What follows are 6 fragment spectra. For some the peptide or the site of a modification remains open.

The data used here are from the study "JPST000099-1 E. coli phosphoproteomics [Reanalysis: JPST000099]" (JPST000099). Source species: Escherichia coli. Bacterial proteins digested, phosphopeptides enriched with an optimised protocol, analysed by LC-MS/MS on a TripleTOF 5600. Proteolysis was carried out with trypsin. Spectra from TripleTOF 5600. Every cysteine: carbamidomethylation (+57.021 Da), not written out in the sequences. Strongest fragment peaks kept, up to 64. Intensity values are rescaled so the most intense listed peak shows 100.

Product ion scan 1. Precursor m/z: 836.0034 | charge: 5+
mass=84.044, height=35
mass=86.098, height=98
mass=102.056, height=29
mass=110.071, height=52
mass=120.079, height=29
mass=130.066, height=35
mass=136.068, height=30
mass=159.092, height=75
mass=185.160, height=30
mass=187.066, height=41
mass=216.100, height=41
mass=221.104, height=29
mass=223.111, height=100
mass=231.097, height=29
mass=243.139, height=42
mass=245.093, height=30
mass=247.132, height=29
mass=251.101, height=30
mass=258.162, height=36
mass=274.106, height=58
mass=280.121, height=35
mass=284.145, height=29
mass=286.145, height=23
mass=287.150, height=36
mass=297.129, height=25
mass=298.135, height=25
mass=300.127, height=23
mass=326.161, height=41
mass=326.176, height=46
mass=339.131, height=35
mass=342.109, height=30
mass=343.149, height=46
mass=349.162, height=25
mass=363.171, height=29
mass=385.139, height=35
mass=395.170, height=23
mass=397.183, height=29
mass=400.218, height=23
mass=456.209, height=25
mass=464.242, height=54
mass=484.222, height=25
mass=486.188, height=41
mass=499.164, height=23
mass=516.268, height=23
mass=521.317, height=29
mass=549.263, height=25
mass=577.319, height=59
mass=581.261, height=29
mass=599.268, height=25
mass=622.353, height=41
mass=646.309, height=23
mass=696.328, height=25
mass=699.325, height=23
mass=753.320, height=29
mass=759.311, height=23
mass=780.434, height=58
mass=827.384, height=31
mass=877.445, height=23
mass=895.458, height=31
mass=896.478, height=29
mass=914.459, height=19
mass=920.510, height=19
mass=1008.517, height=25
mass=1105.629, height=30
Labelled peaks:
ion	m/z
y4	521.32
y5	622.35
y7	780.43
y8	895.46
y9	1008.52
b2	251.10
y8-H2O	877.45
b5-H2O^2+	298.14
a2	223.11
int. ESG	274.11
Imm-E-H2O	84.04
Imm-L/I	86.10
Imm-E	102.06
Imm-H	110.07
Imm-F	120.08
Imm-W	159.09
Potential peptides:
1) SYPQHTIITEESGELEGTDQDVQWVIDPLDGTTNFIK	60%

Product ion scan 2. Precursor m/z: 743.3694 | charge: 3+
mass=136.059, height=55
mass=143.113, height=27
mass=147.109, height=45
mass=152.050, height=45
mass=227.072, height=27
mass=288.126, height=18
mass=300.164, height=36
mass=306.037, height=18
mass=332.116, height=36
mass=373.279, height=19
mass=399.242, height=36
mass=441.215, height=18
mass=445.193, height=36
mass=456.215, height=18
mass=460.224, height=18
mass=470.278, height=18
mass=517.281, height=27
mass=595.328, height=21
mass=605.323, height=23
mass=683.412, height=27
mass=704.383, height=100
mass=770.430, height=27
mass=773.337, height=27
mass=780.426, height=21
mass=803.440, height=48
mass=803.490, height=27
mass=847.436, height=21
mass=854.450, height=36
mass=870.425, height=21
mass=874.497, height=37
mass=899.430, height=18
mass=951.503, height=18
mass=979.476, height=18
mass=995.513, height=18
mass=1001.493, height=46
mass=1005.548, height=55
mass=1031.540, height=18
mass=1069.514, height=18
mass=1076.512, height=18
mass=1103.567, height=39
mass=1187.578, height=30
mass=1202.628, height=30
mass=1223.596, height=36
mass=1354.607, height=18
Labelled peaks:
ion	m/z
y3	373.28
y6	704.38
y7	803.44
y8	874.50
y9	1005.55
b3	399.24
b4	470.28
b12	1354.61
b10-H2O	1076.51
int. SDEI	445.19
Potential peptides:
1) LWVASTDYTGEMAVSDEILK	90%
Elemental formula: C99H154N22O34S
Calculated monoisotopic mass: 2227.0719 Da
Mass error: +6.5 ppm
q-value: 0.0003
Species: Escherichia coli

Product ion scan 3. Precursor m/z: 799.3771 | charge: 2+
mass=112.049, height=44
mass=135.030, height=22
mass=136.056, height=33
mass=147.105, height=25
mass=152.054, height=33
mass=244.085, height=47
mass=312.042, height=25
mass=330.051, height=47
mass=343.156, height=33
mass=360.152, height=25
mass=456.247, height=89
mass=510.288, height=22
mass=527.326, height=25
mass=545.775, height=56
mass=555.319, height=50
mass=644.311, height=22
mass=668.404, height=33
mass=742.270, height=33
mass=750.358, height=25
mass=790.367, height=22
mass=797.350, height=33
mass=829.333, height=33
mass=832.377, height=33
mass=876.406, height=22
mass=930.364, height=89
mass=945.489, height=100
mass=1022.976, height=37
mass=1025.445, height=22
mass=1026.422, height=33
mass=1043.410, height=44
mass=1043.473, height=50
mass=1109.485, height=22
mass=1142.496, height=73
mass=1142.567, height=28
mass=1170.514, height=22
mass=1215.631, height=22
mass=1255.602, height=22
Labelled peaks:
ion	m/z
y6	742.27
y8	930.36
y10	1142.50
y11	1255.60
b4	343.16
b5	456.25
b6	555.32
b7	668.40
y6-H3PO4	644.31
y8-H3PO4	832.38
y9-H2O	1025.45
y9-NH3	1026.42
a6	527.33
prec-H2O^2+	790.37
Potential peptides:
1) GADVLVLTSGQT[Phospho]DNK	80%
2) GADVLVLT[Phospho]SGQTDNK	5%
These differ only in where the modification sits.
Species: Escherichia coli

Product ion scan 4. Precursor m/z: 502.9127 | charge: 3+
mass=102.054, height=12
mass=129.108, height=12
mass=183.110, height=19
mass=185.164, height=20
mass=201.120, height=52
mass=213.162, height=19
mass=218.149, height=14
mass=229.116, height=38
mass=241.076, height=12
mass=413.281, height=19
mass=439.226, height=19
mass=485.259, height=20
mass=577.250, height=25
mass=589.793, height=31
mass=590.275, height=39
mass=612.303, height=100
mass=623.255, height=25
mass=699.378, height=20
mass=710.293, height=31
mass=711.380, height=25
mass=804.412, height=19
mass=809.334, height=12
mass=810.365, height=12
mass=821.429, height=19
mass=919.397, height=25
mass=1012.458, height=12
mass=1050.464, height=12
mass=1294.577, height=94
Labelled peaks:
ion	m/z
y2	218.15
y5	623.26
y6	710.29
y10^2+	590.28
y11	1294.58
b2	213.16
y2-NH3	201.12
y4-NH3	439.23
y6-H3PO4	612.30
y7-H3PO4	711.38
y8-H2O	919.40
a2	185.16
Potential peptides:
1) LVDIEQVSS[Phospho]THAK	60%
2) LVDIEQVSST[Phospho]HAK	35%
3) LVDIEQVS[Phospho]STHAK	5%
These differ only in where the modification sits.
Species: Escherichia coli

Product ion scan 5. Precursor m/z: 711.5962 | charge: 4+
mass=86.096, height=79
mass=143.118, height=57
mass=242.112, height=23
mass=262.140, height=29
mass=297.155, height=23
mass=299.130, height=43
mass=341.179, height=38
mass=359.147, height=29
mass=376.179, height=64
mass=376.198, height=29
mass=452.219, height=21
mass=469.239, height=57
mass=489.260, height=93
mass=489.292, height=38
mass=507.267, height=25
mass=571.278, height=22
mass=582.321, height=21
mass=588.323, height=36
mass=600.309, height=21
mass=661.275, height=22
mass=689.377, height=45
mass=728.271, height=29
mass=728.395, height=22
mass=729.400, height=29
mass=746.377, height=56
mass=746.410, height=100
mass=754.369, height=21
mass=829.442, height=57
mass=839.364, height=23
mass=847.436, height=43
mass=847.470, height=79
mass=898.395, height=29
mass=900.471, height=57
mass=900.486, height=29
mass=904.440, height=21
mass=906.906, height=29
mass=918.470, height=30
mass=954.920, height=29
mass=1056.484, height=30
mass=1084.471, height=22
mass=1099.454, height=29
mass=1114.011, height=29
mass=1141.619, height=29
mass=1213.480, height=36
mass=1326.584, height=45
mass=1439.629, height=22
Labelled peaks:
ion	m/z
y2	262.14
y3	376.18
y4	489.26
y5	588.32
y6	689.38
y7	746.41
y8	847.44
y9	918.47
b17^2+	906.91
y3-NH3	359.15
y7-H2O	728.40
y8-H2O	829.44
y9-H2O	900.47
y12-H2O	1141.62
y20-H2O^2+	1056.48
y21-NH3^2+	1114.01
b5-H2O	469.24
b6-H2O	582.32
b8-NH3	754.37
b17-NH3^2+	898.40
b18-NH3^2+	954.92
a2	143.12
Imm-L/I	86.10
Potential peptides:
1) AVNTTLNGGEQWM[Oxidation]HEGAIATGTVINDK	90%
Elemental formula: C120H191N35O43S
Calculated monoisotopic mass: 2842.3556 Da
Mass error: +0.0 ppm
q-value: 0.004
Species: Escherichia coli

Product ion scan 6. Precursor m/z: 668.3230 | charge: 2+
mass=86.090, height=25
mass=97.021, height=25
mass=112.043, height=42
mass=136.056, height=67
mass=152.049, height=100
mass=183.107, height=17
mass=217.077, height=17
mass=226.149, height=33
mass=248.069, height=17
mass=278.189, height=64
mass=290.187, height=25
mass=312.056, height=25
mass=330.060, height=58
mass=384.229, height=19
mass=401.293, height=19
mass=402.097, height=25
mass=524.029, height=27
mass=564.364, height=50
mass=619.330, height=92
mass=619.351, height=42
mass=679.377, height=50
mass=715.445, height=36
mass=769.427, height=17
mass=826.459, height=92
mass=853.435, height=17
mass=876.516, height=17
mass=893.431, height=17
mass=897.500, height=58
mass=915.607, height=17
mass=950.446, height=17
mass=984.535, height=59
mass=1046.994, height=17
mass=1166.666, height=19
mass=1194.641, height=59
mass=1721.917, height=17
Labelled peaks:
ion	m/z
y3	401.29
y5	679.38
y6	826.46
y7	897.50
b9-H3PO4	950.45
prec-H3PO4^2+	619.33
Potential peptides:
1) ASLS[Phospho]AFDYLIR	65%
2) AS[Phospho]LSAFDYLIR	30%
These differ only in where the modification sits.
Species: Escherichia coli